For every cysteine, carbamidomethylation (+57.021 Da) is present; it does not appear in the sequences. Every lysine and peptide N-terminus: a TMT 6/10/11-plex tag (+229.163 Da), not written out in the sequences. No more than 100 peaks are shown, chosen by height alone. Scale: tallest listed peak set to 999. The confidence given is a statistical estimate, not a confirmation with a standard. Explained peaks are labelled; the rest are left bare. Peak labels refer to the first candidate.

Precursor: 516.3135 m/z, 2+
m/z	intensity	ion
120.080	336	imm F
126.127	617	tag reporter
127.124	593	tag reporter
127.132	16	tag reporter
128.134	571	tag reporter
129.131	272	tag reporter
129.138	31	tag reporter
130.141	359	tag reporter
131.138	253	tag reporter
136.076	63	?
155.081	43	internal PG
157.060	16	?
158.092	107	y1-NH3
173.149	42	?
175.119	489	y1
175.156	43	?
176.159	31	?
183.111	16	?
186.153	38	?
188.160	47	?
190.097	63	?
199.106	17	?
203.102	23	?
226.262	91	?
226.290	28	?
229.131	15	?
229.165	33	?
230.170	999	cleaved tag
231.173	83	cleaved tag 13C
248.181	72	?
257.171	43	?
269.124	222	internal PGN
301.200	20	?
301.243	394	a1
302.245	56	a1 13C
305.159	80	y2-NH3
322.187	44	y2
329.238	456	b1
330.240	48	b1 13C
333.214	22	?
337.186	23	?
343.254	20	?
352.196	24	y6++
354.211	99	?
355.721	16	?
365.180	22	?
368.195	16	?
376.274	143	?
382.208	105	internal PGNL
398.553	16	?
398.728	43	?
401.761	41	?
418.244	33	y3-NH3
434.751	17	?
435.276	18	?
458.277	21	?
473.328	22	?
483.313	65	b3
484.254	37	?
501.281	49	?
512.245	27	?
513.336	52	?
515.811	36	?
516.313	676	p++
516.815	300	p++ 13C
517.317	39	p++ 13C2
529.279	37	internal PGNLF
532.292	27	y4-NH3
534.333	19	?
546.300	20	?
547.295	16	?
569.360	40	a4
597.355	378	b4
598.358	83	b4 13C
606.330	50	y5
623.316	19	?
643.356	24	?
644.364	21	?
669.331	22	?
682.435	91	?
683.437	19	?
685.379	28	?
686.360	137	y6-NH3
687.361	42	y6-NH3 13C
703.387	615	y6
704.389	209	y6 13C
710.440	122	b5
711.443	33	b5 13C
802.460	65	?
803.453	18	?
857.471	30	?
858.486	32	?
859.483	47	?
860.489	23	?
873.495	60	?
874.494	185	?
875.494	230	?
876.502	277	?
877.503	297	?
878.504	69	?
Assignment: VPGNLFR (99%)
Mods: only the fixed ones | Monoisotopic mass: 1030.6127 Da | Source protein: Amphoterin-induced protein 2 (AMIGO2, Q86SJ2) | Species: Homo sapiens | Neutral mass: 1030.612 Da | Order taken from the database: none

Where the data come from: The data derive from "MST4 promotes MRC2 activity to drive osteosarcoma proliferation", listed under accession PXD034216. The sample material stems from Homo sapiens. Sample conditions: strain: SaOS-2; material: osteosarcoma cells; tmt mix: MST4 overexpression and empty vector control, three replicates each. The digesting enzyme was trypsin. For these measurements the instrument was Orbitrap Fusion and fragmentation was done by HCD.